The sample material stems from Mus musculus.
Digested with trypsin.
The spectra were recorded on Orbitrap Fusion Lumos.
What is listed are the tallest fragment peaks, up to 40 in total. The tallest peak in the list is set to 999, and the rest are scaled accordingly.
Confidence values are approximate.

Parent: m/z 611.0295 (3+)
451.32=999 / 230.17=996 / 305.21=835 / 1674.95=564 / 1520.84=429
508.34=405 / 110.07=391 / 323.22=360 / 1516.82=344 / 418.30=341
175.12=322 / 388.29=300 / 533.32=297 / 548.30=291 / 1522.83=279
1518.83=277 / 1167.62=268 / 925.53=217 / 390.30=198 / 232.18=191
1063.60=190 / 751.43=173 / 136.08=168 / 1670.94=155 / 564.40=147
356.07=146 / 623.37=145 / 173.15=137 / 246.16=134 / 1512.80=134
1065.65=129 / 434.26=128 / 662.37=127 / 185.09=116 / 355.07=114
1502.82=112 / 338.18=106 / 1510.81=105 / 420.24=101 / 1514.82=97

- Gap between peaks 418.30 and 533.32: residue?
  Peak-to-peak difference 115.02; matches aspartate (D), residue mass 115.03.

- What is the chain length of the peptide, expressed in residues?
  Length: 8 residues.

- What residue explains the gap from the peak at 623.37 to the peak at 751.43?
  The two peaks differ by 128.06; this matches glutamine (Q), residue mass 128.06.

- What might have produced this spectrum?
  (tmtpro)-IDK(tmtpro)DQDGK(tmtpro) (confidence 99%)

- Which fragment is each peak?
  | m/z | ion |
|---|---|
| 305.21 | intact tag |
| 390.30 | a(1)+ |
| 418.30 | b(1)+ |
| 451.32 | y(1)+ |
| 508.34 | y(2)+ |
| 533.32 | b(2)+ |
| 623.37 | y(3)+ |
| 662.37 | b(6)++ |
| 751.43 | y(4)+ |

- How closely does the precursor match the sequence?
  Theory gives m/z 611.0296; the error is then -0.1 ppm.

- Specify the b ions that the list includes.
  b1, b2 and b6.